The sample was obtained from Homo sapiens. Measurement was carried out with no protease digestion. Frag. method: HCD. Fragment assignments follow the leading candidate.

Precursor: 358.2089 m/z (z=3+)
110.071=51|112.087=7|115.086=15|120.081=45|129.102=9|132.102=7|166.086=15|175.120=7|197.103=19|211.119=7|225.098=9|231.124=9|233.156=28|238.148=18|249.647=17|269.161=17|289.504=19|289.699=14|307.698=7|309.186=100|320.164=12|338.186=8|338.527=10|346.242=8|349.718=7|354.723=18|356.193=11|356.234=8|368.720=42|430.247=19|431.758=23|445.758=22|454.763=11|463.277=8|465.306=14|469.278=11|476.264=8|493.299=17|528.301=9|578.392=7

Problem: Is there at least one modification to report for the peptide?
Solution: No modification to report.

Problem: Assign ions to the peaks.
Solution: 112.087 is Imm-R-17 | 120.081 is Imm-F | 166.086 is y1 | 197.103 is b2-17 | 249.647 is b5^2+ | 320.164 is y3 | 368.720 is b7-17^2+ | 430.247 is y8^2+ | 445.758 is b9-17^2+ | 476.264 is y4

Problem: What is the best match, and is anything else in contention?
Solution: GRAGRVRPGF - 99%

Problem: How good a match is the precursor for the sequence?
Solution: Compared with the calculated m/z (358.2089), the error amounts to -0.1 ppm.